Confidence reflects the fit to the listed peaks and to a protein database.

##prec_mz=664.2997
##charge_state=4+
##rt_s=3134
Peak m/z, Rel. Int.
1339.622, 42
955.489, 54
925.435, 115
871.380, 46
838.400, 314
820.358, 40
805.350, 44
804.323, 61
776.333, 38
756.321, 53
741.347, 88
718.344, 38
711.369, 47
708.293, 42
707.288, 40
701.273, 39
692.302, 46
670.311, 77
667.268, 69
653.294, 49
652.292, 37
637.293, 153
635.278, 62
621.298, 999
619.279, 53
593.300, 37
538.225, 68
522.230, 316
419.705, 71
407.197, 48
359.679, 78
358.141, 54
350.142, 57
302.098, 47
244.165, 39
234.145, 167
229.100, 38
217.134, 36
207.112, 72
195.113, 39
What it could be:
1. RSYDVPPPPMEPDHPFY[Phospho]SNISK selected as M+1 - 0.75
2. RSYDVPPPPMEPDHPFYS[Phospho]NISK selected as M+1 - 0.15
Fragment matches under the best match: 621.30 b5; 522.23 b4; 234.15 y2; 741.35 b13^2; 359.68 b6^2; 635.28 y10-H2O^2; 358.14 int. PME; 407.20 b3; 871.38 y14^2; 195.11 int. PP; 229.10 int. PM; 718.34 b6; 593.30 a5

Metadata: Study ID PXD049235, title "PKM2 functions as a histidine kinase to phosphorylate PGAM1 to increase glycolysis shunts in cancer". Organism: Homo sapiens. PGAM1 immunoprecipitated from A549 cells, SDS-PAGE, in-gel reduction, alkylation and trypsin/chymotrypsin digestion; nano-LC C18 (Easy-nLC 1200) on Q Exactive, positive mode, data-dependent HCD, m/z 300-1800. The sample: strain: A549; material: cells; extract: PGAM1 immunoprecipitate, in-gel digest. Digestion: trypsin. Instrument: Q Exactive HF, HCD.